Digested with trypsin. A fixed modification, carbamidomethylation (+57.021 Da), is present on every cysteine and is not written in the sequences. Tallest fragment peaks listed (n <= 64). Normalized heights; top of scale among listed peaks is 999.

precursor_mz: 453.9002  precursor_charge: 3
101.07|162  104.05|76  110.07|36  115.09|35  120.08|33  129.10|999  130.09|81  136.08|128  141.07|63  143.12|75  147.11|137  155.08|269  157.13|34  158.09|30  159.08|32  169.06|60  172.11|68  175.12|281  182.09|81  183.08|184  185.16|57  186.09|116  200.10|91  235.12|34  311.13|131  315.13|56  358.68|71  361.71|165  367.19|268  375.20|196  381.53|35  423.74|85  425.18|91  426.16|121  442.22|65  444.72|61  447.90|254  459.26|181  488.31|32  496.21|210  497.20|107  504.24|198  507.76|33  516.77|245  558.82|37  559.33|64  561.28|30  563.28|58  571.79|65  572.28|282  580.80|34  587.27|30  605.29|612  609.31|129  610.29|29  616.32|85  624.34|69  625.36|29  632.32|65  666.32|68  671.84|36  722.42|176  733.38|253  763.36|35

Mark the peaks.
175.12,y1 +R
375.20,y3 +AE
504.24,y4 +E
605.29,y5 +T
733.38,y6 +K
367.19,y6++
423.74,y7++ +I
459.26,y8++ +A
516.77,y9++ +D
580.80,y10++ +Q
616.32,y11++ +A
200.10,b2 +QA
158.09,y1-NH3
587.27,y5-H2O
358.68,y6-NH3++
507.76,y9-H2O++
571.79,y10-H2O++
572.28,y10-NH3++
182.09,b2-H2O
183.08,b2-NH3
311.13,b3-NH3
425.18,b4-H2O
426.16,b4-NH3
496.21,b5-H2O
497.20,b5-NH3
101.07,a1
172.11,a2
447.90,parent-H2O+++
315.13,int AQD

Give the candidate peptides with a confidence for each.
QAQDAIKTEAER (prob. 99%)

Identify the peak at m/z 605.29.
m/z 605.29 is assigned as y5, that is, the last 5 residues (TEAER), charge 1+.

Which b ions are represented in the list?
b2.